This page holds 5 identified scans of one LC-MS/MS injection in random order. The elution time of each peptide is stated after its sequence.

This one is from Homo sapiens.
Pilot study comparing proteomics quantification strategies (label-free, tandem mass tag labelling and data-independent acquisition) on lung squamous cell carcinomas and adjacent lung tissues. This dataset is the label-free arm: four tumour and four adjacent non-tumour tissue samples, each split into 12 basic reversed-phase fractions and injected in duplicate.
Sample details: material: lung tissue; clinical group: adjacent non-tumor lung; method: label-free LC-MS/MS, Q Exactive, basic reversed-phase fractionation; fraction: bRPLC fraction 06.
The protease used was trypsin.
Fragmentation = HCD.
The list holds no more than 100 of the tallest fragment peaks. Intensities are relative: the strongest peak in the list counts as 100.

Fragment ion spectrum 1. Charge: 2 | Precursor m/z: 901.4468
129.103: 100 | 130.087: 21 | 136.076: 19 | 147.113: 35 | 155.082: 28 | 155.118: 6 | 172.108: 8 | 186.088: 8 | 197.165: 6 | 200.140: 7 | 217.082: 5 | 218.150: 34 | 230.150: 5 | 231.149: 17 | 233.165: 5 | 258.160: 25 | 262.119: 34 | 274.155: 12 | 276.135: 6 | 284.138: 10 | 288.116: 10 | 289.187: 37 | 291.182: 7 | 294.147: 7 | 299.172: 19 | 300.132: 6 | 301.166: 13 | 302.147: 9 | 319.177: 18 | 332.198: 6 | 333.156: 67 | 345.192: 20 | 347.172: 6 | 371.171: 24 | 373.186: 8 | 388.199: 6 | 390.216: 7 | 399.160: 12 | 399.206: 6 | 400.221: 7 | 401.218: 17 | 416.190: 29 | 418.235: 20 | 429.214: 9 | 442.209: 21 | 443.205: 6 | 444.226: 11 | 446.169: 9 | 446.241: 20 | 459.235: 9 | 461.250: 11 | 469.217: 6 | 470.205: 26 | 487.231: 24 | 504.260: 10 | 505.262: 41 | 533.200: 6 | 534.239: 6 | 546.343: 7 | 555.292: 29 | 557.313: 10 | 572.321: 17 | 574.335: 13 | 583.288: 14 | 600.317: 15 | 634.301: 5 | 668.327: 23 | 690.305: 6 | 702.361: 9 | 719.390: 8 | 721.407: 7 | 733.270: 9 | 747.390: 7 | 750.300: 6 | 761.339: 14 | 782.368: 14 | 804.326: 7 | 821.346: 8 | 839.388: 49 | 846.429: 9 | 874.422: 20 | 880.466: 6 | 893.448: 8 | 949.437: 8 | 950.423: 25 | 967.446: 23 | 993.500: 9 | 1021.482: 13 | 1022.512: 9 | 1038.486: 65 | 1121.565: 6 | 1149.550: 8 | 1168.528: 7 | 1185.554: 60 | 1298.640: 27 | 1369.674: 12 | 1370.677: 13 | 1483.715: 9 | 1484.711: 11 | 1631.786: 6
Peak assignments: 129.10 (y1-H2O), 333.16 (internal FNA), 1038.49 (y10), 1185.55 (y11), 839.39 (y8), 505.26 (y5), 289.19 (y3), 147.11 (y1), 262.12 (internal FN), 218.15 (y2), 416.19 (b3-NH3), 1298.64 (y12), 950.42 (y9-NH3), 371.17 (internal AQGN), 487.23 (b4-NH3), 668.33 (y6), 967.45 (y9), 130.09 (y1-NH3), 446.24 (internal FNAL), 418.24 (y4), 299.17 (internal NAL), 136.08 (Y immonium), 319.18 (b2), 600.32 (b5-NH3), 782.37 (y7), 301.17 (b2-H2O), 1370.68 (y13 iso1), 1369.67 (y13), 1484.71 (y14 iso1), 504.26 (b4), 302.15 (b2-NH3), 1483.72 (y14), 172.11 (b1), 949.44 (y9-H2O), 186.09 (internal NA), 747.39 (b6-NH3), 1168.53 (y11-NH3), 200.14 (y2-H2O), 400.22 (y4-H2O), 291.18 (a2), 332.20 (internal ALF), 300.13 (internal QGN), 347.17 (internal FAQ), 217.08 (internal SE)
Candidate peptides:
#1 (+43.01)-KFNALFAQGNYSEAAK (0.99)
Eluted at 39.4 min

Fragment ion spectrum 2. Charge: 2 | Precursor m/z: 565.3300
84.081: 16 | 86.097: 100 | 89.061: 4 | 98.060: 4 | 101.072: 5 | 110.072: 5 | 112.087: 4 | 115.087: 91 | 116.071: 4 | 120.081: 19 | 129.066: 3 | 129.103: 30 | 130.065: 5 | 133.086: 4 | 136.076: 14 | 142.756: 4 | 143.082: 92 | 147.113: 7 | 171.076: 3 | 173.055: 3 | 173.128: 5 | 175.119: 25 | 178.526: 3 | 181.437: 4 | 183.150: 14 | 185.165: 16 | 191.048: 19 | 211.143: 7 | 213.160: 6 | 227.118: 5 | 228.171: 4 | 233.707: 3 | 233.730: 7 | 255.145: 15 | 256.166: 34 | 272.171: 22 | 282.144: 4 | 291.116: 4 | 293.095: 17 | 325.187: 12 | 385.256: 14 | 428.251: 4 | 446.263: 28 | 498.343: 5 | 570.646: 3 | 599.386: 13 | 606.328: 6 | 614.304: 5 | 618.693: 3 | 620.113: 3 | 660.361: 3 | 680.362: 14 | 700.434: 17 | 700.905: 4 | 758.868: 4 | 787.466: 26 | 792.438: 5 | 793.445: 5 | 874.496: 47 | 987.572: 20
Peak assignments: 86.10 (L/I immonium), 143.08 (b1), 115.09 (a1), 874.50 (y8), 256.17 (b2), 787.47 (y7), 175.12 (y1), 272.17 (y2), 987.57 (y9), 700.43 (y6), 255.15 (y2-NH3), 183.15 (internal LP-CO), 385.26 (y3), 599.39 (y5), 325.19 (b3-H2O), 211.14 (internal LP), 498.34 (y4), 112.09 (R-NH3 immonium), 228.17 (a2)
Candidate peptides:
#1 (+43.01)-VLSSTTLLPR (0.99)
Eluted at 54.4 min

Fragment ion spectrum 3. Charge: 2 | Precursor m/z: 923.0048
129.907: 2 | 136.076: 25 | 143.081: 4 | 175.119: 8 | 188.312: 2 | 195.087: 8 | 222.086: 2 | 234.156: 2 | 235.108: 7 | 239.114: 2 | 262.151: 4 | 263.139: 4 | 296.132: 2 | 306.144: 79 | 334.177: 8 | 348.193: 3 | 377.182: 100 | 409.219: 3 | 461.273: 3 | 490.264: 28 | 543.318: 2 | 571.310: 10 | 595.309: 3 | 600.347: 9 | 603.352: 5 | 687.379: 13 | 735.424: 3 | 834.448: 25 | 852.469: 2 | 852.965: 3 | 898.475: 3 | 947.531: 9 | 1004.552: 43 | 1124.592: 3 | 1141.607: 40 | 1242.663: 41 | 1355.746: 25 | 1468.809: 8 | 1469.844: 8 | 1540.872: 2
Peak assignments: 377.18 (b3), 306.14 (b2), 1004.55 (y10), 1242.66 (y12), 1141.61 (y11), 490.26 (b4), 136.08 (Y immonium), 1355.75 (y13), 834.45 (y8), 687.38 (y7), 571.31 (y11++), 600.35 (y6), 947.53 (y9), 195.09 (internal HG), 175.12 (y1), 1468.81 (y14), 235.11 (internal YA), 603.35 (b5), 262.15 (y2), 143.08 (b1), 898.48 (b8), 1124.59 (y11-NH3), 348.19 (internal YAI), 409.22 (y8-NH3++), 461.27 (internal YAIL), 239.11 (internal TH), 543.32 (y5), 296.13 (internal THG)
Candidate peptides:
#1 (+43.01)-VYAILTHGIFSGPAISR (0.99)
Eluted at 71.3 min

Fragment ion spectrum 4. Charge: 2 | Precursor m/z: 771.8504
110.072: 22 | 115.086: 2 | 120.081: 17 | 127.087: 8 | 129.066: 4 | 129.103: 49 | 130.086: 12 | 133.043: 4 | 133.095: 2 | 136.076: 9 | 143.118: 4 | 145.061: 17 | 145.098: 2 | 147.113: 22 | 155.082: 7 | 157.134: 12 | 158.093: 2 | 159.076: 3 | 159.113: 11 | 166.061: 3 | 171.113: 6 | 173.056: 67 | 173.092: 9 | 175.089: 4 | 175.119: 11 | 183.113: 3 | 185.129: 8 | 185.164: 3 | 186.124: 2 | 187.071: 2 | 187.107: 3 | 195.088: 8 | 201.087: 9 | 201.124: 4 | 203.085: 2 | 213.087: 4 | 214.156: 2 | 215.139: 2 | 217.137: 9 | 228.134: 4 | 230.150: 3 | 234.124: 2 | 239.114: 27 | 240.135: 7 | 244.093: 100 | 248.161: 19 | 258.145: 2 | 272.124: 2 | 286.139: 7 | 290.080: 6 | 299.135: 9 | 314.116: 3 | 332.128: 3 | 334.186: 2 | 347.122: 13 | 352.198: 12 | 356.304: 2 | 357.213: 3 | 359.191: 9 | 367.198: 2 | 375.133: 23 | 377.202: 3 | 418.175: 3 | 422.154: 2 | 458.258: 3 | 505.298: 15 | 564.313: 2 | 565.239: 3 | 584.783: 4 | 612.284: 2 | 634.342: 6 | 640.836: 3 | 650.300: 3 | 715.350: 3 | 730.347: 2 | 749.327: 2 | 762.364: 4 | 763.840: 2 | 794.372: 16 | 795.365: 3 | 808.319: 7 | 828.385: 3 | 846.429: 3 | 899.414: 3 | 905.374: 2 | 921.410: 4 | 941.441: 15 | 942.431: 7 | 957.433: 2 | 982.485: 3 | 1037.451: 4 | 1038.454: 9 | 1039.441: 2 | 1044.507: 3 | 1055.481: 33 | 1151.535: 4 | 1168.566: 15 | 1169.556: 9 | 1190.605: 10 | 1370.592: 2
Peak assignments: 244.09 (b2), 173.06 (b1), 129.10 (y1-H2O), 1055.48 (y8), 375.13 (b3), 147.11 (y1), 248.16 (y2), 145.06 (a1), 120.08 (F immonium), 794.37 (y6), 1168.57 (y9), 941.44 (y7), 505.30 (y4), 130.09 (y1-NH3), 359.19 (y3-H2O), 1038.45 (y8-NH3), 240.14 (internal EK-H2O), 290.08 (internal C(+57.02)E), 634.34 (y5), 228.13 (internal LN), 1151.54 (y9-NH3), 133.04 (C(cam) immonium), 175.09 (internal AM-CO), 584.78 (y9++), 377.20 (y3), 650.30 (y10++), 418.18 (internal C(+57.02)EK), 565.24 (internal FC(+57.02)EK), 230.15 (y2-H2O), 258.15 (internal EK), 203.09 (internal AM), 749.33 (b6)
Candidate peptides:
#1 (+43.01)-EAMLNFC(+57.02)EKETK (0.99)
Eluted at 31.7 min

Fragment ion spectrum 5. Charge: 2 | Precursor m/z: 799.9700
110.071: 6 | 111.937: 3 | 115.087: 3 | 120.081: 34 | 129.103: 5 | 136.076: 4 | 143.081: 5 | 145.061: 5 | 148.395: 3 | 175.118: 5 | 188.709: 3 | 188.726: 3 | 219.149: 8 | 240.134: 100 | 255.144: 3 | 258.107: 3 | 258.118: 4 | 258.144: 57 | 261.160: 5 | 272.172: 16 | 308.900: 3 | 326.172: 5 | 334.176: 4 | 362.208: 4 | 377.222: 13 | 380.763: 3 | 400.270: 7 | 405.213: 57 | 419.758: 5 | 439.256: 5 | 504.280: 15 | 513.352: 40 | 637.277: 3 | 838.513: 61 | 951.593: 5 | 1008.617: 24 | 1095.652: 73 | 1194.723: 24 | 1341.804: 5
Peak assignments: 240.13 (b2-H2O), 1095.65 (y10), 838.51 (y7), 405.21 (b3), 258.14 (b2), 513.35 (y4), 120.08 (F immonium), 1194.72 (y11), 1008.62 (y9), 272.17 (y2), 504.28 (b4), 377.22 (a3), 400.27 (y3), 439.26 (internal LPLD), 261.16 (internal LF), 145.06 (b1), 175.12 (y1), 326.17 (internal PLD), 951.59 (y8), 419.76 (y7++), 334.18 (internal FVS), 255.14 (y2-NH3)
Candidate peptides:
#1 (+43.01)-TLFVSGLPLDIKPR (0.99)
Eluted at 59.5 min